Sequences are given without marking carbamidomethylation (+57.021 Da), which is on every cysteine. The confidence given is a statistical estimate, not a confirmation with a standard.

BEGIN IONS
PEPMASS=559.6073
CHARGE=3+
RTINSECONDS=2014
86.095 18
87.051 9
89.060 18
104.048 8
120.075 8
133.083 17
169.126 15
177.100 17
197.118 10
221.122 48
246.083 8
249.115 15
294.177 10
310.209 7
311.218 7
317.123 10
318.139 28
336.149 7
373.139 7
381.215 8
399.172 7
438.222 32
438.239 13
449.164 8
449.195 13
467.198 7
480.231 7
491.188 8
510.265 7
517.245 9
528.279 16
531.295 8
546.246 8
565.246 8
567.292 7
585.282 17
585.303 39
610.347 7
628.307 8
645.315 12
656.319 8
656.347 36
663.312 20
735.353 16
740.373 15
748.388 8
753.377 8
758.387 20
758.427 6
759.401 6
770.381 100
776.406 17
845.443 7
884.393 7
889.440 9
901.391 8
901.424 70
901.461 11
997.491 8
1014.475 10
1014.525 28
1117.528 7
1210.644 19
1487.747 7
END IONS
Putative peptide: TFSMPVLMNAFGSFK (prob. 99%)
Mods: none
Elemental formula: C78H117N17O20S2
Bonds covered: 10 of 14
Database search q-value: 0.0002
Neutral mass: 1675.800 Da
Peak labels:
86.10 L/I immonium
294.18 y2
318.14 b3-H2O
336.15 b3
381.22 y3
438.24 y4
467.20 b4
546.25 b5-H2O
567.29 y5-H2O
585.30 y5
645.32 b6-H2O
656.35 y6
663.31 b6
758.39 b7-H2O
770.38 y7
776.41 b7
884.39 y8-NH3
889.44 b8-H2O
901.42 y8
997.49 y9-NH3
1014.53 y9
1210.64 y11

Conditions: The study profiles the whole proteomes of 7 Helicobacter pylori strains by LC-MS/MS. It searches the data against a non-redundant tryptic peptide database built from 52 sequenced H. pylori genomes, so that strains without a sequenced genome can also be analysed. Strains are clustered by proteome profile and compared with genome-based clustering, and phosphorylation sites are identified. Conditions of this sample: organism: Helicobacter pylori. Digestion protease: trypsin.